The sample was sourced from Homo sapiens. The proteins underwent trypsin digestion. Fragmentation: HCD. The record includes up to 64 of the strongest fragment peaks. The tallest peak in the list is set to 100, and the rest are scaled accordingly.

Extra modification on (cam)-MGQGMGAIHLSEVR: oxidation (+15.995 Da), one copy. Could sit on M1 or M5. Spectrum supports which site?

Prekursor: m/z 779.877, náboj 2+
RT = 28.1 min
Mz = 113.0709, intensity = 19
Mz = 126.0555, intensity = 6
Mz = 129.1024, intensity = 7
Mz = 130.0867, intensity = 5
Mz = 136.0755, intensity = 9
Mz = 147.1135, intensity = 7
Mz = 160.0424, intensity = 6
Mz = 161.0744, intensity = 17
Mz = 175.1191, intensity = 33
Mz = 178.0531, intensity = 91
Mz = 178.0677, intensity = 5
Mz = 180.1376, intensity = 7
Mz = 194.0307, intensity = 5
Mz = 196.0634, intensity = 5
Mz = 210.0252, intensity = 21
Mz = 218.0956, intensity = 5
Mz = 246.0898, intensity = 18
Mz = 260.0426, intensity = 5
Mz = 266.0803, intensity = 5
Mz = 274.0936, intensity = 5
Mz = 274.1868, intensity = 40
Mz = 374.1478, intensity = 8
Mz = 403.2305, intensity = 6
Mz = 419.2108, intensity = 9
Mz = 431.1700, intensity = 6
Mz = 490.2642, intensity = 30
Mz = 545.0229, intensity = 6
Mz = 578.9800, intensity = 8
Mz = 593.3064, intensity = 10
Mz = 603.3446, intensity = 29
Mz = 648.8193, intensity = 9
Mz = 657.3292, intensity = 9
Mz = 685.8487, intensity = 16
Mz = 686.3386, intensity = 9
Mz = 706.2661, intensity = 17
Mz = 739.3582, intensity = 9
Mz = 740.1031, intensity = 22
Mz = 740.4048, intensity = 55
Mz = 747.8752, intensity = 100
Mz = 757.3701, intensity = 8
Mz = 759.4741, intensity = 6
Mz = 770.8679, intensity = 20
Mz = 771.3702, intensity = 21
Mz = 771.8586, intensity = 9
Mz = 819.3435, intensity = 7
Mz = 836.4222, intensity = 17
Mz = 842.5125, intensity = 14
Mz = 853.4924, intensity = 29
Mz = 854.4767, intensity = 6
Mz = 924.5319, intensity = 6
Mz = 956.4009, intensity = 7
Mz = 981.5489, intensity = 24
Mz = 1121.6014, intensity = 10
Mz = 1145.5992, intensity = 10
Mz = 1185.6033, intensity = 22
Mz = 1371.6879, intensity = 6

The site is M5, and the peptide is written (cam)-MGQGM(ox)GAIHLSEVR. Modification at M5 explains b2 at 246.0898, y13++ at 685.8487 and y11 at 1185.6033; modification at M1 does not.

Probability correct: 90%
Peak annotations:
a1 161.0744
y1 175.1191
a2 218.0956
b2 246.0898
y2 274.1868
b3 374.1478
y3 403.2305
b4 431.1700
y4 490.2642
y11++ 593.3064
y5 603.3446
y12-NH3++ 648.8193
y12++ 657.3292
y13++ 685.8487
b7 706.2661
y6 740.4048
parent-CH4SO++ 747.8752
parent-H2O++ 770.8679
parent-NH3++ 771.3702
b8 819.3435
y7 853.4924
y8 924.5319
b9 956.4009
y9 981.5489
y11-CH4SO 1121.6014
y11 1185.6033